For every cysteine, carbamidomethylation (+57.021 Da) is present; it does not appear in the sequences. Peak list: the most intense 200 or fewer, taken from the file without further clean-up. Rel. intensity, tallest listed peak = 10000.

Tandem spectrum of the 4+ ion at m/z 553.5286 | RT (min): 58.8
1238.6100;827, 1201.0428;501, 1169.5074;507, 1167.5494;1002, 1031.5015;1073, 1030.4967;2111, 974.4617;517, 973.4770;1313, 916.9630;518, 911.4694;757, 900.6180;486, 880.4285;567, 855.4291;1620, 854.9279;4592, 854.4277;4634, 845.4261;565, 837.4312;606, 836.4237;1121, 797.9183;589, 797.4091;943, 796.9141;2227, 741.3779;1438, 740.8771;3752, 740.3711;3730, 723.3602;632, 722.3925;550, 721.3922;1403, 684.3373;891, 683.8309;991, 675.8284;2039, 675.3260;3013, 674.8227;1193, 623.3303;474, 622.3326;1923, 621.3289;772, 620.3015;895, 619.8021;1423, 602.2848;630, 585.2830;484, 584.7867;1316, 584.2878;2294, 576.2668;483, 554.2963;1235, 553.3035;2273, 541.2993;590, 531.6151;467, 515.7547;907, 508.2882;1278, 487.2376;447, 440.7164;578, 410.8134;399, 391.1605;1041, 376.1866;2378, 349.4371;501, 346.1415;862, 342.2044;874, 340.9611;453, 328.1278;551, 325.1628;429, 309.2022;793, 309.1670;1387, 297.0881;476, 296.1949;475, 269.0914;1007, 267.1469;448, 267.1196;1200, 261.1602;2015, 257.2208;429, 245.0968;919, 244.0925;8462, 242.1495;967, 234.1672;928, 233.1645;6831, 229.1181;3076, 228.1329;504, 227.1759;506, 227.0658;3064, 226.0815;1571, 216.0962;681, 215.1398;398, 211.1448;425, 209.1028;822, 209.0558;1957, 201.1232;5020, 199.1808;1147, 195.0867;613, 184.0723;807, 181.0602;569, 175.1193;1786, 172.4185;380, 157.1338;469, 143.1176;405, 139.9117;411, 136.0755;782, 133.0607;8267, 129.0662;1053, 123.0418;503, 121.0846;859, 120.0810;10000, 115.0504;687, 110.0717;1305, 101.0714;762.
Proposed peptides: {"DQFLDILQAHGHDVNSFVR": 0.99}
Mods: none
Molecular formula: C98H147N29O30
Theoretical neutral mass: 2210.0869 Da
Mass error: -0.7 ppm
Explained intensity: 74%
Backbone bonds with an ion: 14 of 18
Taxon: Mus musculus
Measured neutral mass: 2210.085 Da
Residues whose order the peaks leave open: D1-Q2, Q8-A9, S16-V18
Interpreted peaks:
175.1193	y1
508.2882	y4
622.3326	y5
721.3922	y6
836.4237	y7
973.4770	y8
487.2376	y8++
325.1628	y8+++
1030.4967	y9
515.7547	y9++
1167.5494	y10
584.2878	y10++
683.8309	y12++
740.3711	y13++
796.9141	y14++
531.6151	y14+++
854.4277	y15++
244.0925	b2
391.1605	b3
845.4261	b7
1238.6100	b11
619.8021	b11++
674.8227	y12-H2O++
675.3260	y12-NH3++
226.0815	b2-H2O
227.0658	b2-NH3
216.0962	a2
195.0867	int(HG)
199.1808	int(IL-CO)
201.1232	int(LD-CO)
209.1028	int(AH)
227.1759	int(IL)
229.1181	int(LD)
233.1645	int(FL-CO)
242.1495	int(LQ)
261.1602	int(FL)
376.1866	int(FLD)
101.0714	immonium Q
110.0717	immonium H
120.0810	immonium F
121.0846	immonium F isotope
234.1672	int(FL-CO) isotope
245.0968	b2 isotope
584.7867	y10++ isotope
585.2830	y10++ 2nd isotope
620.3015	b11++ isotope
623.3303	y5 isotope
675.8284	y12-NH3++ isotope
684.3373	y12++ isotope
722.3925	y6 isotope
740.8771	y13++ isotope
741.3779	y13++ 2nd isotope
797.4091	y14++ isotope
837.4312	y7 isotope
854.9279	y15++ isotope
855.4291	y15++ 2nd isotope
1031.5015	y9 isotope

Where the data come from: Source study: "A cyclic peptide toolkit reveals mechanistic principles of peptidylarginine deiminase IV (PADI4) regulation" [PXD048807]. The sample is from Mus musculus. Experimental condition: strain: E14 mouse embryonic stem cells; material: cell lysate; genotype: stable expression of human PADI4; extract: cyclic peptide pull-down. Peptides were produced with trypsin as the protease. Tandem mass spectra were obtained on Q Exactive by means of HCD fragmentation.